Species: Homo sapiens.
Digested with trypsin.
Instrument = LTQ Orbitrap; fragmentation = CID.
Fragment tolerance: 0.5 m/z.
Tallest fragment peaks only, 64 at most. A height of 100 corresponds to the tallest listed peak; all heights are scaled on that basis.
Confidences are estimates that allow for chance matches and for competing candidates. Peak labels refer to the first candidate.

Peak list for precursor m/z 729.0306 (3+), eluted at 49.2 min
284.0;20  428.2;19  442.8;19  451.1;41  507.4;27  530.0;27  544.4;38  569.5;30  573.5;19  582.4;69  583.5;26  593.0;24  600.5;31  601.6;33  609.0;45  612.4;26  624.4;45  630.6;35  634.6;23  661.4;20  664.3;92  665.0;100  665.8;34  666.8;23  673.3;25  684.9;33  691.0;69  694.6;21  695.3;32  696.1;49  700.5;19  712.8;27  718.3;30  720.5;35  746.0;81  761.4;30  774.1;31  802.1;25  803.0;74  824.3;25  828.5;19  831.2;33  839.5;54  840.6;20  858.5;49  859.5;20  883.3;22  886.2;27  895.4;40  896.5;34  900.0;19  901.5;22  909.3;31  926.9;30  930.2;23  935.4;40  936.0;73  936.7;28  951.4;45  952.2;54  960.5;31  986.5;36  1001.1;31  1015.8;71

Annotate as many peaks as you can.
[(284.0, "y2"), (582.4, "y5"), (695.3, "y6"), (858.5, "y7"), (986.5, "y8"), (935.4, "y16 2+"), (691.0, "y18 3+"), (569.5, "b5"), (600.5, "b11 2+"), (664.3, "b12 2+"), (746.0, "b13 2+"), (831.2, "b15 2+"), (895.4, "b16 2+"), (1015.8, "b18 2+"), (886.2, "b16-H2O 2+"), (507.4, "y13 3+ or y4-H2O"), (583.5, "y5 isotope"), (859.5, "y7 isotope")]

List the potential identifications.
DAEPRPPHGELQYLGQIQH
Estimated probability: 0.99
Other possibilities: none close